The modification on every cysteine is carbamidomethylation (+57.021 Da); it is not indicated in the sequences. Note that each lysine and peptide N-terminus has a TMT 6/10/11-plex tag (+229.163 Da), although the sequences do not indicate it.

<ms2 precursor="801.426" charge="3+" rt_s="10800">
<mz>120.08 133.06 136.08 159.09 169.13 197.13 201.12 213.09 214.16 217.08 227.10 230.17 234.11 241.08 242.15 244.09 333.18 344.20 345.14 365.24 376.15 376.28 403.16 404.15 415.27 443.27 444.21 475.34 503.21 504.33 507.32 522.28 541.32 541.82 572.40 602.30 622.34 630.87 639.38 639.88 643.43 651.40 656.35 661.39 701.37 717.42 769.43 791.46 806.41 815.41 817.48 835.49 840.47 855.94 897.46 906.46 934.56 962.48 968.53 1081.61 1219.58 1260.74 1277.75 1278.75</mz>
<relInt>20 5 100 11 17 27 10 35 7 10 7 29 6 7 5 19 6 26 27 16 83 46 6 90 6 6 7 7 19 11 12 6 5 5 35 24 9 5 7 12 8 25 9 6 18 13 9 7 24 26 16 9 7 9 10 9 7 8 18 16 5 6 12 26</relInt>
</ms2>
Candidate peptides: {"PAEELAQLWAAEELDMK": "90%"}
PTMs: only the fixed ones
Formula: C102[13C]8H174N22[15N]2O33S
Share of listed intensity explained: 16%
Bond coverage: 8 of 16
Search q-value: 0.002
Protein: Aminopeptidase B (RNPEP, Q9H4A4)
Location: 504-520
Observed mass: 2401.256 Da
Residues whose order the peaks leave open: P1-E4, W9-L14
Labelled peaks: 376.28 (y1) | 230.17 (whole tag) | 968.53 (b7) | 1081.61 (b8) | 717.42 (y4-H2O) | 507.32 (y2) | 159.09 (imm W) | 656.35 (b4) | 769.43 (b5) | 622.34 (y3) | 840.47 (b6)

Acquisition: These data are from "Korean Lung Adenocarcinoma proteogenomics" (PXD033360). The sample comes from Homo sapiens. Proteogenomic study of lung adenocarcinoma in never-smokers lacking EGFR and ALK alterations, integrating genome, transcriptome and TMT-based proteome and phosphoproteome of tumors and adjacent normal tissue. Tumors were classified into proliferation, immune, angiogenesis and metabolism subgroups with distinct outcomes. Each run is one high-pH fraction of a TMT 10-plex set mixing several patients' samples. Conditions of this sample: material: lung tissue; clinical group: never-smoker lung adenocarcinoma without EGFR or ALK alteration; extract: tryptic peptides, high-pH reversed-phase fraction, global proteome; fraction: 10. Protease: trypsin. Which instrument and fragmentation? Q Exactive and HCD.